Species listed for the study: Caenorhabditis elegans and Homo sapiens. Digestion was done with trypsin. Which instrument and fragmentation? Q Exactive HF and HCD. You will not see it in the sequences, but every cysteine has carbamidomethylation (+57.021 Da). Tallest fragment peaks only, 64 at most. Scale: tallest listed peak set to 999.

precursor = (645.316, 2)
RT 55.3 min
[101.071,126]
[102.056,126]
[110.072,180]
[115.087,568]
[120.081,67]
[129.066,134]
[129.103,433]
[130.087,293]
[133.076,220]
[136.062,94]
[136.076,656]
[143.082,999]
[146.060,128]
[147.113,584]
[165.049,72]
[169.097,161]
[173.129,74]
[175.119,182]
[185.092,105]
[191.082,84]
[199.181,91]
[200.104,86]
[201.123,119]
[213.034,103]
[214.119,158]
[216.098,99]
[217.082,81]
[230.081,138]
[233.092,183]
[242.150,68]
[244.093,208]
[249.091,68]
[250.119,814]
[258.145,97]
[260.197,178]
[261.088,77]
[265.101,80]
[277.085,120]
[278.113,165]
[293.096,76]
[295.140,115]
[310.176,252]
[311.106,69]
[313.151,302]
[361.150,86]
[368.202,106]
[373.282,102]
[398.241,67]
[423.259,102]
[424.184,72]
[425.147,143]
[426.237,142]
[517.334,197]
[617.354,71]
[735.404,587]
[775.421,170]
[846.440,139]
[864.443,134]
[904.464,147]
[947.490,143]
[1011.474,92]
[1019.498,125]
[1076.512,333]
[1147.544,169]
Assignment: AAAGDEEEGSLLK - secure
Mods: none
Theoretical neutral mass: 1288.6147 Da
Intensity explained: 41%
Source protein: U3 small nucleolar RNA-associated protein 18 homolog (B0280.9, P42000)
Position in protein: 75-87
Species: Caenorhabditis elegans
Order not fixed by the main ion series: G9-S10
Peak assignments: 147.113 y1; 260.197 y2; 373.282 y3; 517.334 y5; 775.421 y7; 904.464 y8; 1019.498 y9; 1076.512 y10; 1147.544 y11; 143.082 b2; 214.119 b3; 129.103 y1-H2O; 130.087 y1-NH3; 115.087 a2; 200.104 internal AAG; 244.093 internal AGD; 258.145 internal GSL; 102.056 E immonium